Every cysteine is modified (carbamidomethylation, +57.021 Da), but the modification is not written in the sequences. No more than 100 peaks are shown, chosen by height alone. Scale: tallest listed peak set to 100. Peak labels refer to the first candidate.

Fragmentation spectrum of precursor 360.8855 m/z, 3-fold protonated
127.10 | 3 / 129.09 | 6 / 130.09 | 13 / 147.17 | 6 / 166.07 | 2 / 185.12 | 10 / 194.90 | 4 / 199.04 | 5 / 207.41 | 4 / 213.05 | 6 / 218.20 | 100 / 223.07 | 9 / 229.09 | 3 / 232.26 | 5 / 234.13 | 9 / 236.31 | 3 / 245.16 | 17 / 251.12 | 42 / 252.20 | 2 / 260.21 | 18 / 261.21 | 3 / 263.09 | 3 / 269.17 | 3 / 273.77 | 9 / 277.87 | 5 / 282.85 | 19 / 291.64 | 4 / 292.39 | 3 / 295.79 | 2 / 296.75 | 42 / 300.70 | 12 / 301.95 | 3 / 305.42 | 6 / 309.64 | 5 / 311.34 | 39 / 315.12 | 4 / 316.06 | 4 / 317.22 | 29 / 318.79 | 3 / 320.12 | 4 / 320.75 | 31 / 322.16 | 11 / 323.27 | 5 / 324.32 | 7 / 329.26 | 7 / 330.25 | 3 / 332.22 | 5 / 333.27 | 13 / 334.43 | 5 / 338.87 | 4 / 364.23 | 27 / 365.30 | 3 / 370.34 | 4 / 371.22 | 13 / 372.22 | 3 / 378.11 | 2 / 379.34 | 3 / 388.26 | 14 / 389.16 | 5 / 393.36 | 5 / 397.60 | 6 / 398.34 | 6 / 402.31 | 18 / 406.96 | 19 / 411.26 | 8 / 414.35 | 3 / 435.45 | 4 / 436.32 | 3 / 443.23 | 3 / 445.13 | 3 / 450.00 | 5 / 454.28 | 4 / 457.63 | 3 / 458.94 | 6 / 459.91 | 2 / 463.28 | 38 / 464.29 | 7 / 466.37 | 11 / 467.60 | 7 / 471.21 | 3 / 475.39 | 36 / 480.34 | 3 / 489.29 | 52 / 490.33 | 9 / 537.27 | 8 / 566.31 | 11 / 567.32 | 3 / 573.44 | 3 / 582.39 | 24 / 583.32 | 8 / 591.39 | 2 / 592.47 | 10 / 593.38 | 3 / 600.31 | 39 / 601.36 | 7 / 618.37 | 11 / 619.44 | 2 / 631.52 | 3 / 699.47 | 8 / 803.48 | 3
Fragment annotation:
mz,ion
147.17,y1 +K
260.21,y2 +L
388.26,y3 +Q
489.29,y4 +T
245.16,y4^2+
618.37,y5 +E
251.12,b2 +LH
364.23,b3 +I
463.28,b4 +V
592.47,b5 +E
296.75,b5^2+
411.26,b7^2+ +TQ
130.09,y1-NH3
371.22,y3-NH3
300.70,y5-H2O^2+
406.96,y7-H2O^2+
475.39,y8-H2O^2+
402.31,b7-H2O^2+
223.07,a2 or b4-H2O^2+
365.30,b3 isotope
372.22,y3-NH3 isotope
389.16,y3 isotope
464.29,b4 isotope
490.33,y4 isotope
593.38,b5 isotope
619.44,y5 isotope
Suggested sequence: LHIVETQLK (secure, 99%)
Mods: none | Monoisotopic mass: 1079.6339 Da | Error: +0.7 ppm | Intensity explained: 42% | Order not shown by the fragments: L1-H2

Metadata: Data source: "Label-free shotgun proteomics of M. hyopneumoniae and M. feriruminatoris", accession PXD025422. Organisms in this study: Mesomycoplasma hyopneumoniae 232 and Mycoplasma feriruminatoris. Whole-proteome label-free shotgun comparison of a slow-growing mycoplasma (M. hyopneumoniae) and a fast-growing one (M. feriruminatoris) to study proteome features linked to growth rate. Cells of each species were grown in their own medium, lysed with urea or SDS buffer, with two biological replicates per condition and species. Experimental condition: strain: 232; material: cells; medium: Hayflick medium without glucose with 0.5% sodium pyruvate; time: 48 h growth. The protein sample was treated with trypsin for digestion. Fragmentation: CID; instrument: LTQ Orbitrap Velos. Fragments were measured at unit resolution, so match them within 0.5 m/z.